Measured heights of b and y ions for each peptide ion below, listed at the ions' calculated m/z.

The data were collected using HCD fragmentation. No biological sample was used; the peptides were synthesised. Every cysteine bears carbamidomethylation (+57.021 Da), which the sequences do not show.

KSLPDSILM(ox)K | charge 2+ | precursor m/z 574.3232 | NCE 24
147.113 ... 12 [y1], 216.134 ... 14 [b2], 294.148 ... 18 [y2], 329.218 ... 37 [b3],
407.232 ... 11 [y3], 410.218 ... 6 [y7(2+)], 427.753 ... 3 [b8(2+)], 466.760 ... 9 [y8(2+)],
501.270 ... 4 [b9(2+)], 541.298 ... 16 [b5], 607.348 ... 21 [y5], 722.375 ... 4 [y6],
741.414 ... 10 [b7], 819.428 ... 100 [y7], 854.498 ... 17 [b8], 932.512 ... 29 [y8],
1001.534 ... 16 [b9], 1019.544 ... 73 [y9]

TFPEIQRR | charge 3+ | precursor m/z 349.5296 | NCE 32
175.119 ... 91 [y1], 249.123 ... 3 [b2], 286.685 ... 17 [y4(2+)], 351.206 ... 15 [y5(2+)],
399.733 ... 100 [y6(2+)], 459.279 ... 3 [y3], 572.363 ... 4 [y4], 701.405 ... 4 [y5]

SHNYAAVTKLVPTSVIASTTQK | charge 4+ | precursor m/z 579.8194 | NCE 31
147.113 ... 11 [y1], 225.098 ... 24 [b2], 275.171 ... 3 [y2], 339.141 ... 9 [b3],
376.219 ... 13 [y3], 477.267 ... 12 [y4], 502.204 ... 4 [b4], 543.291 ... 10 [b10(2+)],
564.299 ... 55 [y5], 573.242 ... 9 [b5], 592.825 ... 28 [b11(2+)], 635.336 ... 100 [y6],
644.279 ... 19 [b6], 691.875 ... 3 [b13(2+)], 735.391 ... 49 [b14(2+)], 743.347 ... 20 [b7],
748.420 ... 57 [y7], 784.925 ... 22 [b15(2+)], 844.395 ... 5 [b8], 847.488 ... 3 [y8],
1085.574 ... 4 [b10], 1184.642 ... 27 [b11]

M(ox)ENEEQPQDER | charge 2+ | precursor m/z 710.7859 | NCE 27
175.119 ... 5 [y1], 277.085 ... 17 [b2], 304.162 ... 17 [y2], 391.128 ... 10 [b3],
419.188 ... 8 [y3], 520.171 ... 13 [b4], 547.247 ... 3 [y4], 572.747 ... 1 [y9(2+)],
644.300 ... 100 [y5], 649.213 ... 15 [b5], 772.358 ... 21 [y6], 777.272 ... 20 [b6],
901.401 ... 21 [y7], 1002.383 ... 1 [b8], 1030.444 ... 13 [y8], 1117.410 ... 2 [b9],
1144.487 ... 23 [y9], 1273.529 ... 3 [y10]

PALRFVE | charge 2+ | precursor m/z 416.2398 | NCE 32
148.060 ... 10 [y1], 169.097 ... 11 [b2], 219.645 ... 5 [b4(2+)], 247.129 ... 1 [y2],
293.179 ... 6 [b5(2+)], 342.713 ... 2 [b6(2+)], 438.282 ... 6 [b4], 550.298 ... 7 [y4],
585.351 ... 9 [b5], 663.382 ... 42 [y5], 684.419 ... 4 [b6], 734.420 ... 100 [y6]

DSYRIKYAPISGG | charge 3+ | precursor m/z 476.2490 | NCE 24
133.061 ... 83 [y2], 203.066 ... 4 [b2], 220.093 ... 60 [y3], 430.230 ... 4 [y5],
499.259 ... 62 [b8(2+)], 522.231 ... 6 [b4], 547.785 ... 35 [b9(2+)], 604.327 ... 100 [b10(2+)],
612.840 ... 4 [y11(2+)], 635.315 ... 11 [b5], 647.843 ... 48 [b11(2+)], 676.354 ... 8 [b12(2+)],
763.410 ... 4 [b6], 926.473 ... 2 [b7], 997.510 ... 10 [b8]